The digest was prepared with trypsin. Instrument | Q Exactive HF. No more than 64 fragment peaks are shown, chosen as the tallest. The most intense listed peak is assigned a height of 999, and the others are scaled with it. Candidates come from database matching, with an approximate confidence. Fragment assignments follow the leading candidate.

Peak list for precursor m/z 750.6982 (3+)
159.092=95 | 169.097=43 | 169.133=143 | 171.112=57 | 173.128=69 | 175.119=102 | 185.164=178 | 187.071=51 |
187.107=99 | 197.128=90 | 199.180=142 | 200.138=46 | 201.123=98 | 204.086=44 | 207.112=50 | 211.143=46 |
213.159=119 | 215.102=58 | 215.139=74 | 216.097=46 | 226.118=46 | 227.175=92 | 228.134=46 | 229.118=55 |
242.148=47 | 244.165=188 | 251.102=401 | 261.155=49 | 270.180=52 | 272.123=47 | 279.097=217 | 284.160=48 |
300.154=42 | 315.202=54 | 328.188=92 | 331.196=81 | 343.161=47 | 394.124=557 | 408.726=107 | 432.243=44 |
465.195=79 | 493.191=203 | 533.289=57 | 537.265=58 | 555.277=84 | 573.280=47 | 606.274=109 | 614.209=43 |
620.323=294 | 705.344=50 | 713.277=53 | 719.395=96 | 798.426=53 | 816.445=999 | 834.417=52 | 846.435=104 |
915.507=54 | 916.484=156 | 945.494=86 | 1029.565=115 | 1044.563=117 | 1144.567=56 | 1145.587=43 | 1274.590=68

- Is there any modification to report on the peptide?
  No, none to report.

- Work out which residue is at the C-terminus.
  Lysine [K].

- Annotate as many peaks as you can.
  y2 +PK (244.165); y3 +S (331.196); y4 +T (432.243); y5 +T (533.289); y6 +S (620.323); y7 +V (719.395); y8 +P (816.445); y8 2+ (408.726); y9 +V (915.507); y10 +N (1029.565); b2 +DY (279.097); b3 +D (394.124); b4 +V (493.191); b5 +L (606.274); b6 +V (705.344); y8-H2O (798.426); a2 (251.102); a4 (465.195); internal VS-H2O (169.097); internal VP-CO (169.133); internal VL-CO (185.164); internal EG (187.071); internal VS (187.107); internal VP (197.128); internal VE-CO (201.123); internal VL (213.159); internal DV (215.102); internal NT (216.097); internal VE (229.118); internal PVS (284.160); internal DVL (328.188)

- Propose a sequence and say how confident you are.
  - DYDVLVEGNTDNVPVSTTSPK (0.99)